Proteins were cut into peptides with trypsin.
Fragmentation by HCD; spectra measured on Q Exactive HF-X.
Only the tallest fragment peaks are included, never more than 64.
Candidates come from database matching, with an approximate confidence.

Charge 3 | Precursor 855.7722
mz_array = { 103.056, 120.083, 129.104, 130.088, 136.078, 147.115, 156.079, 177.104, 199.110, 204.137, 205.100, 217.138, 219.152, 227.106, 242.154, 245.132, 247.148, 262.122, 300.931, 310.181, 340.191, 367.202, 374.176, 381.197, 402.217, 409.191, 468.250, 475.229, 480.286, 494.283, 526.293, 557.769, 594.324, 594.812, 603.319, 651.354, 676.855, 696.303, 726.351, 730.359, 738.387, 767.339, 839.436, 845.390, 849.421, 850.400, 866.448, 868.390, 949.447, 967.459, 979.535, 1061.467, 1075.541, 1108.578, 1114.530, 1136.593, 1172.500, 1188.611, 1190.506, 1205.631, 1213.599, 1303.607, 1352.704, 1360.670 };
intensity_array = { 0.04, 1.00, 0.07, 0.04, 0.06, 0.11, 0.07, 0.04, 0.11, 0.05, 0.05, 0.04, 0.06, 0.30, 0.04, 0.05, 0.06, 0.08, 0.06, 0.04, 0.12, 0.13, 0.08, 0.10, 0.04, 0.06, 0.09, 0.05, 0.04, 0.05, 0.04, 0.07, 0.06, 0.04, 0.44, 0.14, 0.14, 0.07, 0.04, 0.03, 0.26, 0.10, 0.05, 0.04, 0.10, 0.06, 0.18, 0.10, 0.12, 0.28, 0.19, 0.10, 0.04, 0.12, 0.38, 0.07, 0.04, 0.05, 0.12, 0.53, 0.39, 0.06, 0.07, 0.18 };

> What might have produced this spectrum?
DSEVAGHATVFVFPELQSGNIGYK (confidence 99%)

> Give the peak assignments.
immonium F (120.083), y1-H2O (129.104), y1-NH3 (130.088), immonium Y (136.078), y1 (147.115), PE-CO internal (199.110), FP-CO internal (217.138), VF-CO internal (219.152), PE internal (227.106), LQ internal (242.154), FP internal (245.132), VF internal (247.148), y2 (310.181), PEL internal (340.191), y3 (367.202), FPE internal (374.176), PELQ internal (468.250), b10-H2O++ (475.229), y4 (480.286), b11++ (557.769), y11++ (603.319), y6 (651.354), y12++ (676.855), b7 (696.303), y7 (738.387), b8 (767.339), y8-NH3 (849.421), y8 (866.448), b9 (868.390), b10-H2O (949.447), b10 (967.459), y9 (979.535), y10 (1108.578), b11 (1114.530), y11-NH3 (1188.611), y11 (1205.631), b12 (1213.599), y12 (1352.704), b13 (1360.670)

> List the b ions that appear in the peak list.
b7, b8, b9, b10, b11, b12 and b13.

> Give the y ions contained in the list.
y1, y2, y3, y4, y6, y7, y8, y9, y10, y11 and y12.